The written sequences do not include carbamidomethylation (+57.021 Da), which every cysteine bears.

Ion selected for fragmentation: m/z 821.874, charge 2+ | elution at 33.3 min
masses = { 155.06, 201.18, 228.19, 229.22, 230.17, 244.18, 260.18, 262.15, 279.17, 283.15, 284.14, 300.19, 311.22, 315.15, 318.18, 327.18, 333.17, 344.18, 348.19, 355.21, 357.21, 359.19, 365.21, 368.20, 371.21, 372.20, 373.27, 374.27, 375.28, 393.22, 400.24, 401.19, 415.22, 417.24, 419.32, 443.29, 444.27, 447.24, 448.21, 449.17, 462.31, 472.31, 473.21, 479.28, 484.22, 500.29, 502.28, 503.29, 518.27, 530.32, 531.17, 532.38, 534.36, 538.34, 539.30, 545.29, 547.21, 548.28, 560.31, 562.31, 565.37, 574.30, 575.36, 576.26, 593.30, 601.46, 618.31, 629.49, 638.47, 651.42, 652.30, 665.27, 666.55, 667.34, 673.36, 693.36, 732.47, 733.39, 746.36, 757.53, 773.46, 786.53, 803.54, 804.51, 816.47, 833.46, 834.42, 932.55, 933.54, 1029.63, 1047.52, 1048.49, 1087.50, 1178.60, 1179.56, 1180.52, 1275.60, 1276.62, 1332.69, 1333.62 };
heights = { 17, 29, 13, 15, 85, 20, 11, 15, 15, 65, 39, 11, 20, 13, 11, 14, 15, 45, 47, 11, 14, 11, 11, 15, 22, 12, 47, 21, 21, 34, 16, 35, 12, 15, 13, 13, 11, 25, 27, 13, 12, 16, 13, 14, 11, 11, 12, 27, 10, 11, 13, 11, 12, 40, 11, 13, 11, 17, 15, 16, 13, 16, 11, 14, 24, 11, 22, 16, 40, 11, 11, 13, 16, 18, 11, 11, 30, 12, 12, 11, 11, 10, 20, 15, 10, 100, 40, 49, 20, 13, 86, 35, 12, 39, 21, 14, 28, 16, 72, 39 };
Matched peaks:
y7+: 833.46
y9+: 1047.52
y12+: 1332.69
a2+: 283.15
y8+: 932.55
y11++: 638.47
y7+ iso1: 834.42
y12+ iso1: 1333.62
y10+: 1178.60
y9+ iso1: 1048.49
y6+: 732.47
y11+: 1275.60
y4+: 503.29
b4-H2O+: 447.24
y5+: 618.31
y10+ iso1: 1179.56
y8+ iso1: 933.54
b2+: 311.22
y11+ iso1: 1276.62
y7++: 417.24
b3+: 368.20
y6+ iso1: 733.39
b6-H2O+: 693.36
y2+: 260.18
y7-NH3+: 816.47
Rank 1: FYGPMDVTNDDQIK
Probability correct: 99%
Elemental formula: C72H107N17O25S
Intensity explained: 39%
Bond coverage: 10 of 13
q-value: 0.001
Measured neutral mass: 1641.733 Da

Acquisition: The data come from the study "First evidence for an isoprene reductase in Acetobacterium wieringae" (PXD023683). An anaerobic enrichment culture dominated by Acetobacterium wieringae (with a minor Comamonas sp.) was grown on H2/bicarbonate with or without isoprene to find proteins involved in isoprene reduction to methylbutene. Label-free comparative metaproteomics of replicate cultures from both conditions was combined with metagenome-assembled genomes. Conditions of this sample: organism: enrichment culture (Acetobacterium wieringae and Comamonas sp.); material: cells; medium: H2/bicarbonate minimal medium; treatment: isoprene; time: 10 days. Protease for the digest: trypsin. Precursors were fragmented using HCD; instrument: Orbitrap Fusion Lumos. Low-resolution MS/MS; allow 0.5 m/z on fragment masses.